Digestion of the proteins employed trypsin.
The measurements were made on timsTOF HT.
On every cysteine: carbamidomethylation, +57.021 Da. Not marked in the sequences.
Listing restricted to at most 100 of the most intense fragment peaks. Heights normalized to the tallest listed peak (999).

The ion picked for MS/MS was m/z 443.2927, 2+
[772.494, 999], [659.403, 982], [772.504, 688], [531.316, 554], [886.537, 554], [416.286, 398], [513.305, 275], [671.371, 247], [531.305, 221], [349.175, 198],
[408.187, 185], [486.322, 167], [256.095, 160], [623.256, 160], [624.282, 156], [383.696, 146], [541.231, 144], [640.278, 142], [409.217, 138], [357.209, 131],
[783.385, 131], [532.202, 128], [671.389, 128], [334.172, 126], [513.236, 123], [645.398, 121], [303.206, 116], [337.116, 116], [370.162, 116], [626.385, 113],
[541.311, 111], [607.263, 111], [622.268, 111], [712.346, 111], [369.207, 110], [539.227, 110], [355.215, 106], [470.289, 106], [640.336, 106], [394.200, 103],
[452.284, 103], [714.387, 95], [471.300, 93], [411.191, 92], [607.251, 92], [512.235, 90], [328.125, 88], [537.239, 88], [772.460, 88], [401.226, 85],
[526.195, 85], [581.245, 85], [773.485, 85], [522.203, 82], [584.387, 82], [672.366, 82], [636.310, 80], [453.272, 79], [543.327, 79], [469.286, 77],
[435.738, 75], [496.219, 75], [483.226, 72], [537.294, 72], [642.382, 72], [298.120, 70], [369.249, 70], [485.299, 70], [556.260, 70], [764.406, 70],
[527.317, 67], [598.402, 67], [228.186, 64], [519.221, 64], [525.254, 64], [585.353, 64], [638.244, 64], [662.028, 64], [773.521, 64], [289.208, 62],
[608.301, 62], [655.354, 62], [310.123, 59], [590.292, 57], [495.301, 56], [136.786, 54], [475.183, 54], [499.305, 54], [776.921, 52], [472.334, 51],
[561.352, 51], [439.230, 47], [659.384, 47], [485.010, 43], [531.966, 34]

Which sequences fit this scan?
#1 ILKDLGVK	0.98

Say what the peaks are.
303.206 = y3; 416.286 = y4; 452.284 = b4-H2O; 453.272 = b4-NH3; 470.289 = b4; 513.305 = y5-H2O; 531.316 = y5; 642.382 = y6-NH3; 659.403 = y6; 772.494 = y7